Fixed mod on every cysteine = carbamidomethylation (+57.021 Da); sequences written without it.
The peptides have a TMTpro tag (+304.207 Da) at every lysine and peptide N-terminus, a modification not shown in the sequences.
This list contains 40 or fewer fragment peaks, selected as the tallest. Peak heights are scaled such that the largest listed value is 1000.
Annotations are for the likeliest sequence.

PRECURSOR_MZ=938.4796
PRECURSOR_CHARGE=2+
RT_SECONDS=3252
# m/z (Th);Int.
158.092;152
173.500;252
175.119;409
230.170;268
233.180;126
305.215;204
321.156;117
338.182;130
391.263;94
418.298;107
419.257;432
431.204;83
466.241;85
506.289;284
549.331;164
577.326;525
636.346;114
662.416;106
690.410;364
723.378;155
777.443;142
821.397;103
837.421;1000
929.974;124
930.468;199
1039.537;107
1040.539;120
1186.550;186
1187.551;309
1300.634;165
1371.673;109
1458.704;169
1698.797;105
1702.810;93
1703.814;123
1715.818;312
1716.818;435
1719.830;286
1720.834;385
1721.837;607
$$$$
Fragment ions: 158.09: y1-NH3, 175.12: y1, 305.22: cleaved tag, 321.16: y2-NH3, 338.18: y2, 391.26: a1, 419.26: b1, 466.24: y3, 506.29: b2, 549.33: a3, 577.33: b3, 636.35: y5, 662.42: a4, 690.41: b4, 723.38: y6, 777.44: b5, 837.42: y7, 929.97: p-NH3^2+, 930.47: p-NH3^2+ isotope, 1039.54: b7, 1040.54: b7 isotope, 1186.55: y10
Proposed peptide: NSAISFDNSGIQYR - very strong, 99%
Modified residues: only the fixed ones
Formula: C75[13C]7H127N21[15N]2O27
Explained intensity: 56%
Cleavages seen: 11 of 13
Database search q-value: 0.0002
Protein: Gamma-aminobutyric acid receptor subunit beta-3 (Gabrb3, P63079)
Species: Rattus norvegicus
Precursor neutral mass: 1874.945 Da

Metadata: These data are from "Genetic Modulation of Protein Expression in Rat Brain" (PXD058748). The analysed material came from Rattus norvegicus. Protease for the digest: trypsin. Note that the data were acquired on Orbitrap Fusion with HCD fragmentation.